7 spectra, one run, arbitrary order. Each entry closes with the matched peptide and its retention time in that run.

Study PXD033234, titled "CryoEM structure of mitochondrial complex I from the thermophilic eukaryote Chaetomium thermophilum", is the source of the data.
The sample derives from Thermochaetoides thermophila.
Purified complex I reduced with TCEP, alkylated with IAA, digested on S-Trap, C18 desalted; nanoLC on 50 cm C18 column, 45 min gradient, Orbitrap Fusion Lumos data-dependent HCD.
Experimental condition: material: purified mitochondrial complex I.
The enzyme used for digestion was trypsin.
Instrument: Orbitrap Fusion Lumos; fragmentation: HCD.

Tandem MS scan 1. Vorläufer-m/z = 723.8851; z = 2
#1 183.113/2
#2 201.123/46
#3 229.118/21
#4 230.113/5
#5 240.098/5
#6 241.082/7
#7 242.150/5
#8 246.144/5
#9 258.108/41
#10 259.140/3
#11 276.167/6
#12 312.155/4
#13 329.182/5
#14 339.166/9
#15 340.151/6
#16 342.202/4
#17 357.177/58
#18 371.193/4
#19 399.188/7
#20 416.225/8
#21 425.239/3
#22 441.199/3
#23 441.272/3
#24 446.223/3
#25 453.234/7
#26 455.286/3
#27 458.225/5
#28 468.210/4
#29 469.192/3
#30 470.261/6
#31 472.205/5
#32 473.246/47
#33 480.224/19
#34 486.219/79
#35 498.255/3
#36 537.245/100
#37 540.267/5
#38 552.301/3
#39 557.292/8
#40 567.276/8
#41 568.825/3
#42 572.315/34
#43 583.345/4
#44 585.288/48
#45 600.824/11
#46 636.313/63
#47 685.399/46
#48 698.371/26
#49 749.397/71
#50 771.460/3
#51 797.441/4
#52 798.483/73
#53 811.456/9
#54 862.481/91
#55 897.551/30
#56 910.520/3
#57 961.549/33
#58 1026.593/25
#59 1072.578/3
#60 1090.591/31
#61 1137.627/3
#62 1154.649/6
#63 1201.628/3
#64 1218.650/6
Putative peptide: DIQEVILVGGM(ox)TR
Est. probability: 99%
Interpreted peaks:
201.123: a2
229.118: b2
230.113: int QE-28
240.098: int QE-18
242.150: int IQ
258.108: int QE
259.140: y2-17
276.167: y2
329.182: a3
339.166: b3-18
340.151: b3-17
342.202: int EVI
357.177: b3
371.193: int IQE
416.225: y4-64
455.286: int EVIL
458.225: a4
468.210: b4-18
469.192: b4-17
470.261: int IQEV
473.246: y5-64
480.224: y4
486.219: b4
537.245: y5
557.292: a5
567.276: b5-18
572.315: y6-64
585.288: b5
600.824: y11-18^2
636.313: y6
685.399: y7-64
698.371: b6
749.397: y7
798.483: y8-64
811.456: b7
862.481: y8
897.551: y9-64
910.520: b8
961.549: y9
1026.593: y10-64
1072.578: y10-18
1090.591: y10
1154.649: y11-64
1201.628: y11-17
1218.650: y11
RT: 41.6 min

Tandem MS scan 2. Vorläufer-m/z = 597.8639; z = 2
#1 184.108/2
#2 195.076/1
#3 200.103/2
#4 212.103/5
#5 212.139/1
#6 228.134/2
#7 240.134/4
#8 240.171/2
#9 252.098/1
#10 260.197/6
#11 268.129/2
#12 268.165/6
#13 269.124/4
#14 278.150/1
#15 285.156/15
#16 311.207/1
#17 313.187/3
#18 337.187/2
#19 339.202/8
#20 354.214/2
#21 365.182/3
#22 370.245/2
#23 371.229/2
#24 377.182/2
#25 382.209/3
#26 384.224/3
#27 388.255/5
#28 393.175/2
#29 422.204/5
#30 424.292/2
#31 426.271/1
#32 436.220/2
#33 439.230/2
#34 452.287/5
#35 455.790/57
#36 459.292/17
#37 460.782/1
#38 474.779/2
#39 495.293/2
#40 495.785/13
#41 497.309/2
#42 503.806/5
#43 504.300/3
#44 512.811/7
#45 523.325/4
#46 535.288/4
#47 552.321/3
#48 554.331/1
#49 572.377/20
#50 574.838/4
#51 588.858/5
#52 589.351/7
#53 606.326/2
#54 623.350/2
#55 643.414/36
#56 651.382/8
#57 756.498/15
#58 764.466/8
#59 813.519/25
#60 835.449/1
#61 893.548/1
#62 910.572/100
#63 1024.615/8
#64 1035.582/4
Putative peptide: GLNPGLAIAQIK
Est. probability: 99%
Interpreted peaks:
184.108: int NP-28
200.103: int AQ
212.103: int NP
228.134: int LN
260.197: y2
268.129: b3-17
268.165: int PGL
269.124: int NPG
285.156: b3
313.187: int IAQ
339.202: int PGLA
354.214: a4
365.182: b4-17
370.245: y3-18
371.229: y3-17
382.209: b4
384.224: int AIAQ
388.255: y3
422.204: b5-17
426.271: int IAQI
439.230: b5
452.287: int PGLAI
455.790: y9^2
459.292: y4
504.300: y10-17^2
512.811: y10^2
523.325: int PGLAIA
535.288: b6-17
572.377: y5
588.858: prec-18^2
589.351: prec-17^2
606.326: b7-17
623.350: b7
643.414: y6
756.498: y7
813.519: y8
893.548: y9-17
910.572: y9
1024.615: y10
RT: 40.7 min

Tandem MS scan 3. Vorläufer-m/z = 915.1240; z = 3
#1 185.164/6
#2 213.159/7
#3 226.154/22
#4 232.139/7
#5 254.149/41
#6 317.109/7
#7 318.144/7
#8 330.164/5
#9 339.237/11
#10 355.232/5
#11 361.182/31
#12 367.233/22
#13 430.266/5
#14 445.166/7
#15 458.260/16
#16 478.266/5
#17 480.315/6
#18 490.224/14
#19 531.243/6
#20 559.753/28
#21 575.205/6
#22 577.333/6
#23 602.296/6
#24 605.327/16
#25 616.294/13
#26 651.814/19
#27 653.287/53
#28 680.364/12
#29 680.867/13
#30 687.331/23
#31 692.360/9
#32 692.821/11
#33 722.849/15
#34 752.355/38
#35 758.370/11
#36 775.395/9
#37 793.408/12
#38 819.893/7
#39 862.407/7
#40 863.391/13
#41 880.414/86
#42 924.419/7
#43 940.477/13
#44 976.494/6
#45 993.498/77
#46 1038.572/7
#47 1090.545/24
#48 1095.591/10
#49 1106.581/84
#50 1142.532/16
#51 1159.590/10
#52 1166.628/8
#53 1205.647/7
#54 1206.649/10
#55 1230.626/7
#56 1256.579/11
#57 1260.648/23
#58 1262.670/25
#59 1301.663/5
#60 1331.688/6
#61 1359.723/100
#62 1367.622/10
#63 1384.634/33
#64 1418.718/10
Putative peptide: KSEIFSTFSDNQPGVLIQVYEGER
Est. probability: 99%
Interpreted peaks:
254.149: int PGV
317.109: int SDN
318.144: y5-18^2
330.164: int SEI
355.232: int LIQ
361.182: y3
367.233: int PGVL
430.266: a4
445.166: int SDNQ
458.260: b4
480.315: int PGVLI
490.224: y4
577.333: a5
605.327: b5
653.287: y5
680.364: y12^2
680.867: y12^2 13C
692.360: b6
692.821: b12^2
752.355: y6
775.395: b7-18
793.408: b7
862.407: y7-18
863.391: y7-17
880.414: y7
940.477: b8
993.498: y8
1106.581: y9
1142.532: b10
1205.647: y10
1206.649: y10 13C
1256.579: b11
1262.670: y11
1359.723: y12
1384.634: b12
Probably mixed in: VLAESAGINMNTWIVGR (2+, m/z 915.98): b2 213.159, y2 232.139, y8 976.494, y9 1090.545, y11 1260.648, y12 1331.688, y13 1418.718
RT: 45.5 min

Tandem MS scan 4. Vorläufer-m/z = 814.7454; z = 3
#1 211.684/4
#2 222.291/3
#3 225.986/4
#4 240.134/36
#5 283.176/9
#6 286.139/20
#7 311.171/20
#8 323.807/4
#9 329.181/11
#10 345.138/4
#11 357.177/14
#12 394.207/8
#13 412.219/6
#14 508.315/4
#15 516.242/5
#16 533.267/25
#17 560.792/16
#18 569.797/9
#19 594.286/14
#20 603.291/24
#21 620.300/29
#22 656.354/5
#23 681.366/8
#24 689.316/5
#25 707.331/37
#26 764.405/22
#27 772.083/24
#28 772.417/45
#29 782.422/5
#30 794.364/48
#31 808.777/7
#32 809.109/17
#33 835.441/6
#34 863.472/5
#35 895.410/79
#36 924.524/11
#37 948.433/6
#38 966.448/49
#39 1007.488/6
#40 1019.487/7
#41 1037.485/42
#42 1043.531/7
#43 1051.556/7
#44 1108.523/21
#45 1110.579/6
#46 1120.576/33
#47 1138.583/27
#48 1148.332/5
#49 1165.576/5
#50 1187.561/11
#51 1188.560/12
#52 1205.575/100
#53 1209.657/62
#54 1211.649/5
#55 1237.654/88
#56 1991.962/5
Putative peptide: LGDAPARPSSVSVPAAATSSSPSSSR
Est. probability: 99%
Interpreted peaks:
240.134: int APA
286.139: b3
311.171: int PAAA
329.181: a4
357.177: b4
412.219: int PAAAT
516.242: y5-17
533.267: y5
560.792: b12-18^2
569.797: b12^2
594.286: y13-18^2
603.291: y13^2
620.300: y6
681.366: b7
689.316: y7-18
707.331: y7
794.364: y8
895.410: y9
948.433: y10-18
966.448: y10
1037.485: y11
1043.531: y22^2
1051.556: b11
1108.523: y12
1120.576: b12-18
1138.583: b12
1187.561: y13-18
1188.560: y13-18 13C
1205.575: y13
1209.657: a13
1237.654: b13
RT: 29.8 min

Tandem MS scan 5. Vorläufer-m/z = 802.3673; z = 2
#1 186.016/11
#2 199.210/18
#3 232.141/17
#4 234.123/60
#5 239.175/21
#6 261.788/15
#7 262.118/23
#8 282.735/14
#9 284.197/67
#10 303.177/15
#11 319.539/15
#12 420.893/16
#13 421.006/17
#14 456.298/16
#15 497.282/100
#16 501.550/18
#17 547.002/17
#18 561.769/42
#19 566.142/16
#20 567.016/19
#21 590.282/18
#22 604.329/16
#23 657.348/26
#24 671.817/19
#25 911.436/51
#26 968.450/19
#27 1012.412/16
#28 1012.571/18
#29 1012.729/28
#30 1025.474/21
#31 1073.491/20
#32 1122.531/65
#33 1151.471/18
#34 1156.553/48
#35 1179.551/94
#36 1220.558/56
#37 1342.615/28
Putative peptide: NFYGPGGPYSNFAGR
Est. probability: 99%
Interpreted peaks:
232.141: y2
234.123: a2
262.118: b2
303.177: y3
561.769: y11^2
590.282: y12^2
671.817: y13^2
911.436: y8
968.450: y9
1025.474: y10
1122.531: y11
1179.551: y12
1342.615: y13
RT: 37.1 min

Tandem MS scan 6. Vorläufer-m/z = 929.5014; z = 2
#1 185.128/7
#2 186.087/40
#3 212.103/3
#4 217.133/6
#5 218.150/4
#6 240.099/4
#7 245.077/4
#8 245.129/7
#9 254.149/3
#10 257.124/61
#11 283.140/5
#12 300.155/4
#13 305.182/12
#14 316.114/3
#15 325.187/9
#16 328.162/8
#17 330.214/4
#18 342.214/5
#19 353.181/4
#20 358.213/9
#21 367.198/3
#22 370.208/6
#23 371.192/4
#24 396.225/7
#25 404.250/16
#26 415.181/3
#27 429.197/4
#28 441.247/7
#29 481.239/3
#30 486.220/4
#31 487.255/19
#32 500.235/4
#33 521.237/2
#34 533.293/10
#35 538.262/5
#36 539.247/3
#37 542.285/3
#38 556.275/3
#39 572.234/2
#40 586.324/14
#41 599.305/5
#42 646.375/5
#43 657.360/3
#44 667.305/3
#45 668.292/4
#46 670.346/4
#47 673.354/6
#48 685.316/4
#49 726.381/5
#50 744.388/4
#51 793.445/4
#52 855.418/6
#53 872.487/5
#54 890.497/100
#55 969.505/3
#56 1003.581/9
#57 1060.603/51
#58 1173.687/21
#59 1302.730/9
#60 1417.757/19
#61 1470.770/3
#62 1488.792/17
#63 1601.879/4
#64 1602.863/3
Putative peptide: GQALADELGIPFLEVSAK
Est. probability: 99%
Interpreted peaks:
185.128: int AL
186.087: b2
217.133: int PF-28
218.150: y2
240.099: b3-17
245.077: int DE
245.129: int PF
257.124: b3
300.155: int LAD
305.182: y3
316.114: int ADE
342.214: a4
353.181: b4-17
358.213: int IPF
370.208: b4
371.192: int ALAD
404.250: y4
415.181: int DELG
429.197: int LADE
441.247: b5
487.255: int PFLE
533.293: y5
538.262: b6-18
539.247: b6-17
556.275: b6
586.324: int PFLEV
646.375: y6
667.305: b7-18
668.292: b7-17
673.354: int PFLEVS
685.316: b7
793.445: y7
855.418: b9
872.487: y8-18
890.497: y8
1003.581: y9
1060.603: y10
1173.687: y11
1302.730: y12
1417.757: y13
1488.792: y14
1601.879: y15
RT: 52.8 min

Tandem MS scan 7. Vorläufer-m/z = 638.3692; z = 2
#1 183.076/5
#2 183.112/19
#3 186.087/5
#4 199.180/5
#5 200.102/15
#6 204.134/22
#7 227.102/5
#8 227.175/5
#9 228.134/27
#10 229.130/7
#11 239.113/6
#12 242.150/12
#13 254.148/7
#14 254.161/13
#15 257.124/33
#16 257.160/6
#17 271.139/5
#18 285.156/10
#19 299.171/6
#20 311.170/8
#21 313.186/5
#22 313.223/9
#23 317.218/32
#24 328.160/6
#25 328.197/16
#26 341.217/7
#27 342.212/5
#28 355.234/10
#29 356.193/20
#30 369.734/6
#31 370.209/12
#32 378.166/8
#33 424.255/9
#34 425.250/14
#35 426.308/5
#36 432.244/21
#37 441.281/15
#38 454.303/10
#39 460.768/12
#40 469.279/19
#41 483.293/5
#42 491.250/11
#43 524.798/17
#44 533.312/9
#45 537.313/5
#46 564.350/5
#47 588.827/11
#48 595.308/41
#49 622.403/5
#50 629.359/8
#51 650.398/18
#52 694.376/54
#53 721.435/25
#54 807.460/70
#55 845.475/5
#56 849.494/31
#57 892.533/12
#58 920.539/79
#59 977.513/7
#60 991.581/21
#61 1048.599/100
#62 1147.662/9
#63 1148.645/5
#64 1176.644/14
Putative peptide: GAVGALLVYDIGK
Est. probability: 99%
Interpreted peaks:
199.180: int LL-28
204.134: y2
227.175: int LL
228.134: b3
242.150: int GAL
257.160: a4
285.156: b4
299.171: int AVGA
317.218: y3
328.197: a5
341.217: int VGAL
355.234: int GALL
356.193: b5
378.166: int VYD
432.244: y4
441.281: a6
469.279: b6
491.250: int LVYD
564.350: b7-18
595.308: y5
629.359: prec-18^2
694.376: y6
807.460: y7
920.539: y8
991.581: y9
1048.599: y10
1147.662: y11
RT: 44.6 min